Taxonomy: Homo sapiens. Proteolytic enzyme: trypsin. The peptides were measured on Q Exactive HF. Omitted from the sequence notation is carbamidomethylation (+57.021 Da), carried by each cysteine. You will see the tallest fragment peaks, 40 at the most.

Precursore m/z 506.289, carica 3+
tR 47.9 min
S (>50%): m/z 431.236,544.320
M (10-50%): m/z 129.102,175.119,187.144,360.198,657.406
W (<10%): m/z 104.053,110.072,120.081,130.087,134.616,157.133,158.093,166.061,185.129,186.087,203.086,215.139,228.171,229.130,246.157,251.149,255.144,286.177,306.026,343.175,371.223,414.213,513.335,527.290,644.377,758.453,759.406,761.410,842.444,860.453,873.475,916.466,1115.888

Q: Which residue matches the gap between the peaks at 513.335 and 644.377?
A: The separation is 131.042, consistent with methionine (M) at residue mass 131.040.

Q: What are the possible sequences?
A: VKTLAMDTILANAR, probability 0.95

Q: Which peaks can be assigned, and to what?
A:
- 104.053: imm M
- 157.133: internal LA-CO
- 158.093: y1-NH3
- 175.119: y1
- 185.129: internal LA
- 186.087: internal AN
- 187.144: internal TL-CO
- 203.086: internal AM
- 215.139: internal TL
- 228.171: b2
- 229.130: y2-NH3
- 246.157: y2
- 286.177: internal TLA
- 343.175: y3-NH3
- 360.198: y3
- 414.213: y4-NH3
- 431.236: y4
- 513.335: b5
- 527.290: y5-NH3
- 544.320: y5
- 644.377: b6
- 657.406: y6
- 758.453: y7
- 759.406: b7
- 842.444: b8-H2O
- 860.453: b8
- 873.475: y8

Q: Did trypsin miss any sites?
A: Count: 1. Location: after K2.

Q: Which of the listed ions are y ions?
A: y1, y2, y3, y4, y5, y6, y7 and y8.

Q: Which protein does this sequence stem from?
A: Glucosamine-6-phosphate deaminase 1 (GNPDA1, P46926), residues 159 to 172.

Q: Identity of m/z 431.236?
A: The ion observed at m/z 431.236 is y4. It represents the last 4 residues (ANAR), charge 1+.